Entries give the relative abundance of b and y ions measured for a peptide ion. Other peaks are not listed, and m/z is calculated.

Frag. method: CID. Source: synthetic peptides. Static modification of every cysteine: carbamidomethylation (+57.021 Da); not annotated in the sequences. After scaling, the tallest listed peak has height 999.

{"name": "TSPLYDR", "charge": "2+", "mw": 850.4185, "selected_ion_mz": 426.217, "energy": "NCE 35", "mz_array": [175.1190,189.0870,283.6503,286.1397,290.1459,332.1767,375.6927,399.2238,453.2092,562.2871,566.2933,663.3461,677.3141,750.3781], "intensity_array": [3,103,1,1,4,999,5,12,23,4,10,342,2,2], "label": ["y1","b2","y4++","b3","y2","y5++","y6++","b4","y3","b5","y4","y5","b6","y6"]}

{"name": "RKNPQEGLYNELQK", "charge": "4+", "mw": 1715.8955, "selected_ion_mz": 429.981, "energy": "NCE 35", "mz_array": [138.0893,143.1053,147.1128,166.1045,200.1268,208.7907,248.6532,259.1526,270.8121,275.1714,285.2033,308.5068,316.1741,362.8612,377.2037,388.2554,397.7058,400.8755,405.7145,443.8897,454.2478,462.2565,481.5844,482.7585,496.2990,517.2980,520.9387,524.2706,543.7881,547.2798,600.8096,611.3091,624.3576,631.3409,665.3309,721.8730,753.4002,794.4043], "intensity_array": [2,4,46,3,11,2,1,15,7,67,10,35,83,62,14,238,999,116,132,285,12,709,118,10,4,129,18,59,240,20,119,1,9,123,180,21,2,9], "label": ["y2++","b2++","y1","b4+++","b3++","b5+++","b4++","y4++","b7+++","y2","b2","b8+++","y5++","b9+++","b6++","y3","y6++","b10+++","b7++","b11+++","y7++","b8++","b12+++","y8++","b4","y4","y13+++","b13+++","b9++","y9++","b10++","y10++","b5","y5","b11++","b12++","b6","y6"]}

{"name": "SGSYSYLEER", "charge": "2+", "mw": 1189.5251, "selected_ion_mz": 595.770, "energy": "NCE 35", "mz_array": [175.1190,232.0928,304.1616,355.1794,395.1561,398.6954,433.2041,480.2271,482.1881,523.7431,546.2882,552.2538,645.2515,709.3515,758.3356,796.3835,887.3781,959.4469,1016.4207,1046.4789,1103.5004], "intensity_array": [16,77,195,3,75,6,470,89,118,245,495,28,91,619,139,999,95,378,51,90,7], "label": ["y1","b3","y2","y5++","b4","y6++","y3","y7++","b5","y8++","y4","y9++","b6","y5","b7","y6","b8","y7","b9","y8","y9"]}

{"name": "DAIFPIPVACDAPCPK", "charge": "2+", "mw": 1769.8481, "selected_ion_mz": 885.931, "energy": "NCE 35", "mz_array": [300.1554,404.1962,447.2238,459.6940,501.2490,544.2766,557.7546,572.2861,614.2966,657.3607,662.8231,687.3130,736.3572,754.4134,792.8993,828.4178,847.3437,853.4818,918.3808,924.5189,1017.4492,1084.5496,1114.5020,1199.5765,1227.5861,1270.6136,1324.6388,1367.6664,1471.7073,1527.6970,1584.7913,1624.7498], "intensity_array": [117,3,150,1,53,51,155,43,7,207,471,14,999,7,88,11,37,89,116,21,10,10,674,22,35,39,647,3,64,16,1,1], "label": ["b3","y3","b4","y8++","y4","b5","y10++","y5","y11++","b6","y12++","y6","y13++","b7","y14++","y15++","y7","b8","y8","b9","y9","b10","y10","b11","y11","b12","y12","b13","y13","b14","y14","b15"]}

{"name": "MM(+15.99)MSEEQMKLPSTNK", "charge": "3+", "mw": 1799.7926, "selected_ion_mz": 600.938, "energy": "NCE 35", "mz_array": [225.1214,261.1557,273.6477,279.0832,330.1898,362.2034,394.2372,410.1237,449.2354,459.7575,497.1557,523.7868,546.2882,626.1982,628.2631,652.8294,659.3723,676.7895,696.3454,720.3055,755.2408,761.8657,770.8293,787.4672,827.8508,835.3834,883.2994,918.5077,1014.3399,1046.5663,1142.4349,1255.5189,1391.6835], "intensity_array": [15,49,27,102,28,12,13,49,15,25,29,47,151,17,41,45,77,23,268,31,52,999,123,70,117,232,23,20,25,12,4,5,1], "label": ["y4++","y2","y5++","b2","y6++","y3","y7++","b3","y4","y8++","b4","y9++","y5","b5","b10++","y11++","y6","b11++","y12++","b12++","b6","y13++","b13++","y7","b14++","y14++","b7","y8","b8","y9","b9","b10","y12"]}

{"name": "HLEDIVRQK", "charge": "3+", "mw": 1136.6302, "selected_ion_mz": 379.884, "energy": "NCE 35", "mz_array": [138.0893,147.1128,190.6001,216.1399,248.1135,251.1503,265.6741,275.1714,304.6556,322.2161,354.1898,379.7296,431.2725,432.2403,444.2509,495.2198,496.2696,500.7929,530.3409,608.3038,643.4250,707.3723,758.4519,863.4734,887.4945], "intensity_array": [14,44,2,6,14,206,54,16,8,999,13,4,181,171,170,740,398,265,169,139,16,5,18,4,1], "label": ["y2++","y1","b3++","y3++","b4++","b2","y4++","y2","b5++","y5++","b6++","y6++","y3","b7++","y7++","b4","b8++","y8++","y4","b5","y5","b6","y6","b7","y7"]}

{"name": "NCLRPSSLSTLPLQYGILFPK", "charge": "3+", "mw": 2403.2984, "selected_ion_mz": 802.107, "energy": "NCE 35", "mz_array": [244.1656,275.0808,309.2047,337.7154,388.1649,391.2340,408.1951,419.2471,464.7371,504.3181,508.2531,544.2661,558.7770,588.3448,615.3190,617.4021,641.3188,644.8868,663.8453,674.4236,695.4106,720.3874,784.4167,795.4687,815.3829,837.4869,865.9484,882.5007,894.4591,931.0271,951.0011,965.5455,1007.5432,1015.4990,1065.6198,1078.6295,1081.0774,1129.6038,1145.6350,1175.6823,1229.6307,1288.7664,1326.6835,1389.8141,1439.7675,1476.8461], "intensity_array": [74,8,17,4,28,283,23,4,67,79,57,92,127,558,593,128,39,136,114,257,114,189,902,64,72,177,175,50,113,91,126,173,999,110,207,91,802,181,35,952,218,36,16,11,6,27], "label": ["y2","b2","y5++","y6++","b3","y3","b7++","y7++","b8++","y4","b9++","b4","b10++","y10++","b11++","y5","b5","y11++","b12++","y6","y12++","b13++","b14++","y14++","b7","y7","b15++","y16++","b16++","y17++","b17++","y8","b18++","b9","y19++","y9","b19++","b20++","y20++","y10","b11","y11","b12","y12","b13","y13"]}

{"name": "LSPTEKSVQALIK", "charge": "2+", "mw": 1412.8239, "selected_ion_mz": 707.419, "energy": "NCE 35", "mz_array": [201.1234,260.1969,298.1761,336.2262,372.2003,373.2809,399.2238,443.7896,444.3181,485.7638,508.3109,521.2824,528.2664,558.8348,572.3766,577.8244,607.3611,634.3665,650.8772,656.3614,671.4450,743.3934,758.4771,842.4618,886.5720,970.5204,1015.6146,1041.5575,1116.6624,1154.6416,1213.7151,1267.7256,1300.7471], "intensity_array": [1,21,3,1,1,12,3,7,24,3,10,23,24,27,23,24,999,8,110,124,41,12,165,13,113,15,50,22,29,45,43,36,1], "label": ["b2","y2","b3","y6++","b7++","y3","b4","y8++","y4","b9++","y9++","b10++","b5","y10++","y5","b11++","y11++","b12++","y12++","b6","y6","b7","y7","b8","y8","b9","y9","b10","y10","b11","y11","b12","y12"]}